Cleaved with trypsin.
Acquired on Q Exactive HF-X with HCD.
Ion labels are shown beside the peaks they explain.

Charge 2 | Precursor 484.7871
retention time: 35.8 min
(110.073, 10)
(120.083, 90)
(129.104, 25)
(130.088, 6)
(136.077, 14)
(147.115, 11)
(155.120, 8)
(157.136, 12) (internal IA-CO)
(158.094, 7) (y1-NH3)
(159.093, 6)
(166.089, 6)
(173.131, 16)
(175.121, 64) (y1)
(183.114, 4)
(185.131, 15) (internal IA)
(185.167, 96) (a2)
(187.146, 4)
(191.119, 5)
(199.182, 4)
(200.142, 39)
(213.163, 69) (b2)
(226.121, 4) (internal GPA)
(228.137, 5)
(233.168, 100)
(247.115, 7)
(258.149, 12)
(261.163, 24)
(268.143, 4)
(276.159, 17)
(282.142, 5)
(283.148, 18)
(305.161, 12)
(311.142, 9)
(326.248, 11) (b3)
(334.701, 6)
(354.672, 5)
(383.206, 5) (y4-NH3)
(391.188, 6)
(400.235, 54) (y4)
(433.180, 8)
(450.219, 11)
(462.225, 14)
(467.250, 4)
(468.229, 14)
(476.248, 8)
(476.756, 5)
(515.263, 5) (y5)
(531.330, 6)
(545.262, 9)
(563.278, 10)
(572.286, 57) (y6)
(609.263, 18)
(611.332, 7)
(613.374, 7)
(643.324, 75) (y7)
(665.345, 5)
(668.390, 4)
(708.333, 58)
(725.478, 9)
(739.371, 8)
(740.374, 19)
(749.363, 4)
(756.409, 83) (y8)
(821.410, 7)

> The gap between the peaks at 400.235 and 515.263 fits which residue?
Here the gap is 115.028, a match for aspartate (D) with its residue mass of 115.027.

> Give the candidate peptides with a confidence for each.
* LVIAGDGPAR	0.99
Likely also present: FIVM(+15.99)ADEK (2+), giving 147.115 -> y1, 261.163 -> b2, 276.159 -> y2, 391.188 -> y3, 462.225 -> y4, 609.263 -> y5, 708.333 -> y6